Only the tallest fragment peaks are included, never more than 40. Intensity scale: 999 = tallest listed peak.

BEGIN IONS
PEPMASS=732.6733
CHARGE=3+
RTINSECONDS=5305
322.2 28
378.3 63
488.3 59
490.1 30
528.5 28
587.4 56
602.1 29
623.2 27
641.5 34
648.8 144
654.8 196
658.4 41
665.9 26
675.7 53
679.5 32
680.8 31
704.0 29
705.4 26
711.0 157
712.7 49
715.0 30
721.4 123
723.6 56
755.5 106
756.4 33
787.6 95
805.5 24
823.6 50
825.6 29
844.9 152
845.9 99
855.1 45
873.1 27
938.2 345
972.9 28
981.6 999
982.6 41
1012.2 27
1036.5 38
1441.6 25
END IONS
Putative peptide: SFSWDNC(cam)DEGKDPAVIRSL - very high
PTMs: carbamidomethylation on C7
Elemental formula: C94H142N26O33S
Theoretical neutral mass: 2194.9953 Da
Mass error: +1.2 ppm
Share of listed intensity explained: 75%
Bond coverage: 10 of 18
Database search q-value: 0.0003
Protein: Ganglioside GM2 activator (GM2A, P17900)
Location: 33-51
Observed mass: 2194.998 Da
Cleavage: one end was not made by the enzyme
Residues whose order the peaks leave open: S1-F2, N6-D8, G10-D12, I16-L19
Peaks accounted for:
b3 322.2
y7^2 378.3
y4 488.3
b4-18 490.1
y10^2 528.5
y5 587.4
b5 623.2
y17-18^3 648.8
y17^3 or b11-18^2 654.8
y6 658.4
b12^2 or y13-18^2 721.4
y7 755.5
y7+i 756.4
y14^2 787.6
b14^2 805.5
y15^2 844.9
b15^2 855.1
y16^2 938.2
y17^2 981.6
b8 1012.2
b12 1441.6

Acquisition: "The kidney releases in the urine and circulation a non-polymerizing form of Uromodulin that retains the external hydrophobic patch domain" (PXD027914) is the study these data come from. Sample from Homo sapiens. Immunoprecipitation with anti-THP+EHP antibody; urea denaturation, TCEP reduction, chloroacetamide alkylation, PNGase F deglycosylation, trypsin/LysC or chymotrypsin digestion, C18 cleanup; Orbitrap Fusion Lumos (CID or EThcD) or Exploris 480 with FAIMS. Sample details: method: Orbitrap Fusion Lumos, chymotrypsin digest, CID. The peptides come from proteins digested with chymotrypsin. Peptides were fragmented with CID. Fragment m/z values are accurate only to about 0.5.